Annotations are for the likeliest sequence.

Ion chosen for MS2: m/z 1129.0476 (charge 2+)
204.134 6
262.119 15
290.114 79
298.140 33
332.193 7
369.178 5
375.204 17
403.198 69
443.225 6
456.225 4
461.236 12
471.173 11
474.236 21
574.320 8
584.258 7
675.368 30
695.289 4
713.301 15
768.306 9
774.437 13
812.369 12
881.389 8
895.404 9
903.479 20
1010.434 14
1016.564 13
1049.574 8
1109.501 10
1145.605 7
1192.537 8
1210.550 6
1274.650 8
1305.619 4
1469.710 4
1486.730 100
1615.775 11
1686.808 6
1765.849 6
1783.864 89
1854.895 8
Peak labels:
- y13, 1486.730
- y16, 1783.864
- b2, 290.114
- b3, 403.198
- PAE internal, 298.140
- y6, 675.368
- b4, 474.236
- y8, 903.479
- a3, 375.204
- a2, 262.119
- PDEEIE internal, 713.301
- y7, 774.437
- y9, 1016.564
- y4, 461.236
- EPDE internal, 471.173
- y14, 1615.775
- y5, 574.320
- y11, 1274.650
- y17, 1854.895
- y10, 1145.605
- PDEEI internal, 584.258
- y3, 332.193
- y16-H2O, 1765.849
- y2, 204.134
- y15, 1686.808
- y4-H2O, 443.225
- APAE internal, 369.178
- b4-H2O, 456.225
- y13-NH3, 1469.710
Rank 1: [Formyl]-NFLAPAEPDEEIEVTIEQGK
Certainty: good
Also possible: none found
Formula: C99H153N23O37 | Theoretical neutral mass: 2256.0798 Da | Precursor error: +0.4 ppm | Bonds covered: 16 of 19 | Neutral mass: 2256.081 Da | Residues whose order the peaks leave open: N1-F2, P8-D9, G19-K20

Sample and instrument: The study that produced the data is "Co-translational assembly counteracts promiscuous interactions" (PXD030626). The sample is from Saccharomyces cerevisiae. Sample conditions: material: affinity pull-down eluate. Digested with trypsin. Run on Orbitrap Fusion Lumos. Multiply charged fragments may be listed at their singly charged m/z, since the data were charge-deconvoluted.